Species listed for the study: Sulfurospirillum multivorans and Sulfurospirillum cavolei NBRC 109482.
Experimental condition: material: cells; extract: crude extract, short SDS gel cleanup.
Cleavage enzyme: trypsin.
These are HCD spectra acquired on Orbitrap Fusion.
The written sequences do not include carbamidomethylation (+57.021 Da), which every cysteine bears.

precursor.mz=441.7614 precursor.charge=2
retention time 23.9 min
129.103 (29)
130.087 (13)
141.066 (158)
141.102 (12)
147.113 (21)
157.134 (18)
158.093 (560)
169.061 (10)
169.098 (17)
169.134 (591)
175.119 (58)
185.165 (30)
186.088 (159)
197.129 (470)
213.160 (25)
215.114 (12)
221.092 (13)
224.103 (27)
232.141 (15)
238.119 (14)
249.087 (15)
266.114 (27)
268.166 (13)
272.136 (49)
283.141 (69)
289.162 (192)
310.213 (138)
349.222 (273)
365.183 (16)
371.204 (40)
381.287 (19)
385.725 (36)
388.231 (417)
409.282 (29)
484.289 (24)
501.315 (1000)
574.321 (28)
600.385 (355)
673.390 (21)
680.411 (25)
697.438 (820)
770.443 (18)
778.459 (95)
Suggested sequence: NAPVIVGGR
Posterior probability: 99%
Elemental formula: C38H67N13O11
Cleavages seen: 7 of 8
Protein: Pyruvate-ferredoxin/flavodoxin oxidoreductase (por, A0AA86AQI5)
Residues: 353-361
Neutral mass: 881.508 Da
Stretches of unproven order: N1-A2
Marked peaks:
ion	m/z
y1 +R	175.119
y2 +G	232.141
y3 +G	289.162
y4 +V	388.231
y5 +I	501.315
y6 +V	600.385
y7 +P	697.438
y7++	349.222
b2 +NA	186.088
b3 +P	283.141
y2-NH3	215.114
y3-NH3	272.136
y4-NH3	371.204
y5-NH3	484.289
y7-NH3	680.411
b2-NH3	169.061
b3-NH3	266.114
b4-NH3	365.183
a2	158.093
internal-AP-CO	141.102
internal-AP	169.098
internal-PV-CO	169.134
internal-VI-CO	185.165
internal-PV	197.129
internal-VI	213.160
internal-APV	268.166
internal-PVI	310.213
internal-PVIV	409.282